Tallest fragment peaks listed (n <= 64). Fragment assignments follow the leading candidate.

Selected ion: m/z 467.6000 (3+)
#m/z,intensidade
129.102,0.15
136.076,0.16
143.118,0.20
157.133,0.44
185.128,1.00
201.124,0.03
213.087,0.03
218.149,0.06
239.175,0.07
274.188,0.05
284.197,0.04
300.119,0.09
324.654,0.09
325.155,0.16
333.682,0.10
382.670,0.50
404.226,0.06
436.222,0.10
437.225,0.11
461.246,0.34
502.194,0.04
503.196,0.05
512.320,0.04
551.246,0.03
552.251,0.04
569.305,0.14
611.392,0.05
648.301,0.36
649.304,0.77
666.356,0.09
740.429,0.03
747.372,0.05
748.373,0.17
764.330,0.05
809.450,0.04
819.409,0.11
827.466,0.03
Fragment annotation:
y4+ 404.226
y5+ 461.246
b5+ 512.320
b6+ 611.392
b7+ 740.429
b8-H2O+ 809.450
b8+ 827.466
Likeliest peptide: KVNLGVESLGGATR - highly likely, 90%
Molecular formula: C59H105N19O20 | Precursor error: -0.1 ppm | Share of listed intensity explained: 10% | Cleavages seen: 6 of 13 | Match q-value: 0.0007 | Order not shown by the fragments: K1-G5, G11-R14

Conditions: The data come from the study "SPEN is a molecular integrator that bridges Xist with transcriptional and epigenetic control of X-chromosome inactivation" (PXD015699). Taxon: Mus musculus. Recorded for this sample: material: nuclear extract; extract: GFP-trap immunoprecipitate. The digest was prepared with trypsin. Recorded with HCD fragmentation (instrument: Q Exactive HF-X).